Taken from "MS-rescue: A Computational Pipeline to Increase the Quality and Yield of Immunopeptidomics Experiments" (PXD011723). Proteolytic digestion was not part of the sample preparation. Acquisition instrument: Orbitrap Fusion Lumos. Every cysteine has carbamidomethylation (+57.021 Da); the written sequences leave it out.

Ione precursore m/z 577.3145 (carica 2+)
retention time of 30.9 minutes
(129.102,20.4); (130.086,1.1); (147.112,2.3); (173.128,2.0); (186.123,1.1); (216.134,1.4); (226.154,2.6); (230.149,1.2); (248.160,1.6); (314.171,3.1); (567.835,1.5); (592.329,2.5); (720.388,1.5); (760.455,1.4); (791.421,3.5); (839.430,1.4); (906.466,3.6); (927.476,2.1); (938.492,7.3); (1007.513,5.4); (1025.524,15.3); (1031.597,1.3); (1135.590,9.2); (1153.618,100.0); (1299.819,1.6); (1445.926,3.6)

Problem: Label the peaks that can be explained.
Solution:
147.112,y1
248.160,y2
592.329,y6
720.388,y7
791.421,y8
938.492,y9
1025.524,y10
216.134,b2
906.466,b9
1007.513,b10
129.102,y1-H2O
130.086,y1-NH3
230.149,y2-H2O
1153.618,precursor

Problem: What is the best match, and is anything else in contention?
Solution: KSFAQSSGLTK - 99%

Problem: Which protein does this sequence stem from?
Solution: Zinc finger protein with KRAB and SCAN domains 4 (ZKSCAN4, Q969J2), residues 327 to 337.

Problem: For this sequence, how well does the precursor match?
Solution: Computed m/z 577.3142, giving +0.5 ppm error.